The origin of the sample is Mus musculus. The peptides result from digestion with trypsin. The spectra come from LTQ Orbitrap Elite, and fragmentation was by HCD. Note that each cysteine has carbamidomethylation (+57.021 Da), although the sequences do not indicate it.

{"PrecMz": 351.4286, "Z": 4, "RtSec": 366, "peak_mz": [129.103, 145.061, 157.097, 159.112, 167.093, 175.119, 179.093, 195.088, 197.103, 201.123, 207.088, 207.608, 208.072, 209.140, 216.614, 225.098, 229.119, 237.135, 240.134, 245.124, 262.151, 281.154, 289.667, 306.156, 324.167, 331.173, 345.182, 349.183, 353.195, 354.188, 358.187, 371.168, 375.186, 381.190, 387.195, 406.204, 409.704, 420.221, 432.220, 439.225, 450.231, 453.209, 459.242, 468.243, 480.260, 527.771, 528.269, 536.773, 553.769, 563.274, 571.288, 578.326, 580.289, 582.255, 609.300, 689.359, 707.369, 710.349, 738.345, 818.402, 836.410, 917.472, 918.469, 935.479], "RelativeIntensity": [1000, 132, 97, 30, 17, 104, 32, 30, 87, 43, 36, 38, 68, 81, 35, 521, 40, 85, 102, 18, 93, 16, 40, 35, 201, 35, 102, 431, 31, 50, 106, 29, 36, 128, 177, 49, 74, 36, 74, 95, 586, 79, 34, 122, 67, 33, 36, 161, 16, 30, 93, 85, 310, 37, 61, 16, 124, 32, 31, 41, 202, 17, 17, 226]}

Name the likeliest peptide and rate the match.
SGVSHVEEKTSSR
Estimated confidence: 0.99

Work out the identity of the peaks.
- y1, 175.12
- y2, 262.15
- y3, 349.18
- y4, 450.23
- y5, 578.33
- y5(2+), 289.67
- y6, 707.37
- y6(2+), 354.19
- y7, 836.41
- y8, 935.48
- y8(2+), 468.24
- y9(2+), 536.77
- y9(3+), 358.19
- y10(2+), 580.29
- y10(3+), 387.20
- y11(3+), 420.22
- y12(3+), 439.23
- b2, 145.06
- b11(3+), 381.19
- y2-17, 245.12
- y3-18, 331.17
- y4-18, 432.22
- y4-18(2+), 216.61
- y5-17(2+), 281.15
- y6-18, 689.36
- y6-18(2+), 345.18
- y7-18, 818.40
- y7-18(2+), 409.70
- y8-18, 917.47
- y8-18(2+), 459.24
- int. GV-28, 129.10
- int. GV, 157.10
- int. SH-28, 197.10
- int. VE-28, 201.12
- int. SH-18, 207.09
- int. HV-28, 209.14
- int. SH, 225.10
- int. VE, 229.12
- int. HV, 237.14
- int. VSH-18, 306.16
- int. VSH, 324.17
- int. SHVE, 453.21
- y8-18 iso1, 918.47